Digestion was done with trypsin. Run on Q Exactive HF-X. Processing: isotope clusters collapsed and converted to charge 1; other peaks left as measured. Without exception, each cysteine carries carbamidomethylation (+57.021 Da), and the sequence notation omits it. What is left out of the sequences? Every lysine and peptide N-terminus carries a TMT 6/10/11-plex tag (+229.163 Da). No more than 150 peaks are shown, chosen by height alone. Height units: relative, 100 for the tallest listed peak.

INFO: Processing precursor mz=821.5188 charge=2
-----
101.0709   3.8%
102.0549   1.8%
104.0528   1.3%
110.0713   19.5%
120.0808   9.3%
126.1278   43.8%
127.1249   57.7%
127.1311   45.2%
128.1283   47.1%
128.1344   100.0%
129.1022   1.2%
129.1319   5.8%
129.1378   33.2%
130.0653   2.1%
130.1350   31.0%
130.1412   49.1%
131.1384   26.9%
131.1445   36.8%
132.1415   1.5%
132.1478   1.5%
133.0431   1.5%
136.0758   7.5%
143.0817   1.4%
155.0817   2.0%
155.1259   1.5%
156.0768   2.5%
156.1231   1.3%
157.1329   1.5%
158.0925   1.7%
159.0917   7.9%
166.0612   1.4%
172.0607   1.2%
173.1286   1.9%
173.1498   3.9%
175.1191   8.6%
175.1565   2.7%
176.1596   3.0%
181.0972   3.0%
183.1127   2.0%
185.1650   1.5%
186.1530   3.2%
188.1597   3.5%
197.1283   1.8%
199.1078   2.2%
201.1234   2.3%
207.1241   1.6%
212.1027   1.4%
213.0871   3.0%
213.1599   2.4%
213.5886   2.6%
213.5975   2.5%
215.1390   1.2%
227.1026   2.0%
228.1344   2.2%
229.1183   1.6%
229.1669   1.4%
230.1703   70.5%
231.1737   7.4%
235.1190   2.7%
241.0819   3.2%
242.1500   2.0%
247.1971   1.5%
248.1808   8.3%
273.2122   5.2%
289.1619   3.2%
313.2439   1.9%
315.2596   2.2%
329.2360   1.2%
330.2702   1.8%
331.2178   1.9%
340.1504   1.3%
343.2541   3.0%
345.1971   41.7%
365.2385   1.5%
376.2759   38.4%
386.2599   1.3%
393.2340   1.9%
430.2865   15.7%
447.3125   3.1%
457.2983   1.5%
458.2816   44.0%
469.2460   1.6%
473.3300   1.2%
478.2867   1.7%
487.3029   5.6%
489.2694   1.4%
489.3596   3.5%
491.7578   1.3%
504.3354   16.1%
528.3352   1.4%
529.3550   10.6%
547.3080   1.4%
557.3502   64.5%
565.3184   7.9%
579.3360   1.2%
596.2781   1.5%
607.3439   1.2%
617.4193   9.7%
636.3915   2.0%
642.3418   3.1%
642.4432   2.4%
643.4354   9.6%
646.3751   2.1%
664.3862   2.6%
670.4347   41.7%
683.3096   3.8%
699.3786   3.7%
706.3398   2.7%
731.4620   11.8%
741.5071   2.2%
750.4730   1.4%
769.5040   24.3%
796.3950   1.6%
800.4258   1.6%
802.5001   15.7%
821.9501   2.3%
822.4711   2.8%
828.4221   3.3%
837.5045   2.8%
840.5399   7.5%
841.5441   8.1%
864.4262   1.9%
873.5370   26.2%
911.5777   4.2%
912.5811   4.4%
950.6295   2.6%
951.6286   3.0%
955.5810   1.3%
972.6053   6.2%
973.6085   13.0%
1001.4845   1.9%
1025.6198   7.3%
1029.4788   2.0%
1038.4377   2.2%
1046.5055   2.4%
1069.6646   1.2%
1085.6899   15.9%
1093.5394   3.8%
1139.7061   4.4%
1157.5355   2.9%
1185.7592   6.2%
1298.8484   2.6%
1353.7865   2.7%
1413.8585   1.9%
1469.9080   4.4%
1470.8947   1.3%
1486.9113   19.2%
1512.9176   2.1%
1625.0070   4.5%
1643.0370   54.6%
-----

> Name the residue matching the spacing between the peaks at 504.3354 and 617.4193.
With a residue mass of 113.0841, leucine or isoleucine (L/I) matches the gap of 113.0839.

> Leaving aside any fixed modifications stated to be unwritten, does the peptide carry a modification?
No, none to report.

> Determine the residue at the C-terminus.
Lysine, written K.

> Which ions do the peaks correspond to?
y1 at 376.28, y2 at 504.34, y3 at 617.42, y4 at 731.46, y5 at 802.50, y6 at 873.54, y7 at 972.61, y8 at 1085.69, b1 at 345.20, b2 at 458.28, b3 at 557.35, b4 at 670.43, b5 at 769.50, b6 at 840.54, b7 at 911.58, b8 at 1025.62, y7-NH3 at 955.58, a2 at 430.29, a3 at 529.36, a4 at 642.44, a5 at 741.51, internal-AA at 143.08, internal-LV-CO at 185.17, internal-LV at 213.16, internal-NL at 228.13, internal-LQ at 242.15, Imm-Q at 101.07, intact tag at 230.17, reporter at 126.13, reporter at 127.12, reporter at 127.13, reporter at 128.13, reporter at 128.13, reporter at 129.13, reporter at 129.14, reporter at 130.14, reporter at 130.14, reporter at 131.14, reporter at 131.14, reporter M+1 at 132.14, reporter M+1 at 132.15, intact tag M+1 at 231.17, b7 M+1 at 912.58

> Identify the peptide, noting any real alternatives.
1. DLVIVAANLQK, 99%

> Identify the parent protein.
Serine/threonine-protein kinase OSR1 (OXSR1, O95747), residues 478 to 488.